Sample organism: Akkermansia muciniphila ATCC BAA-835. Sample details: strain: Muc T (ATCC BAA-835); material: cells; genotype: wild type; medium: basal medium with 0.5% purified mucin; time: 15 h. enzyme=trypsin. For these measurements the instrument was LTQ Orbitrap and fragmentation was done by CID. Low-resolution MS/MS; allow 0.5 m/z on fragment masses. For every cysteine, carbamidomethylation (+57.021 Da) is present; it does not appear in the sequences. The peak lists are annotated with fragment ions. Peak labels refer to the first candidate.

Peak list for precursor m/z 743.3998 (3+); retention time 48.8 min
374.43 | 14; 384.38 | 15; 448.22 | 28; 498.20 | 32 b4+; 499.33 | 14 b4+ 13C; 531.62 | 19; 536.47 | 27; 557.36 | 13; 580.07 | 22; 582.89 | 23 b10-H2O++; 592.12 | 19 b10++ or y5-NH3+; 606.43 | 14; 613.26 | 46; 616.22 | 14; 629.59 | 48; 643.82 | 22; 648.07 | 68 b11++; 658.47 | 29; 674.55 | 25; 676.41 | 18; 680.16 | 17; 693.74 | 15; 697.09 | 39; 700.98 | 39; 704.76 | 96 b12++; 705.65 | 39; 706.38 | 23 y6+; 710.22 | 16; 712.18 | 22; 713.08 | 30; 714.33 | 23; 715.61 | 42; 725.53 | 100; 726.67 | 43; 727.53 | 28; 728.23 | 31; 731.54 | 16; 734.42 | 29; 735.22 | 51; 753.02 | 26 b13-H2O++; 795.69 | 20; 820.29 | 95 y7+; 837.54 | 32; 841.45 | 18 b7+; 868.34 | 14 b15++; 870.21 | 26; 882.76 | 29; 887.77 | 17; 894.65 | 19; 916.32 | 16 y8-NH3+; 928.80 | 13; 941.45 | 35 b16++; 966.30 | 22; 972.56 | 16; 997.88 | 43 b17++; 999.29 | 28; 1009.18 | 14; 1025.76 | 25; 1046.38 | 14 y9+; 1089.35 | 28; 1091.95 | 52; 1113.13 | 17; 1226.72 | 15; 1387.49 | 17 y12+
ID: RLDIPMDQVNLLNPDFLSK, near certain, 99%
Mods: none
Formula: C99H162N26O30S
Share of listed intensity explained: 30%
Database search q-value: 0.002
Protein: Small ribosomal subunit protein bS18 (Amuc_0094, B2ULP5)
Location: 25-43
Organism: Akkermansia muciniphila
Neutral mass: 2227.178 Da
Order taken from the database: R1-I4, P5-D7, Q8-N10, P14-D15, S18-K19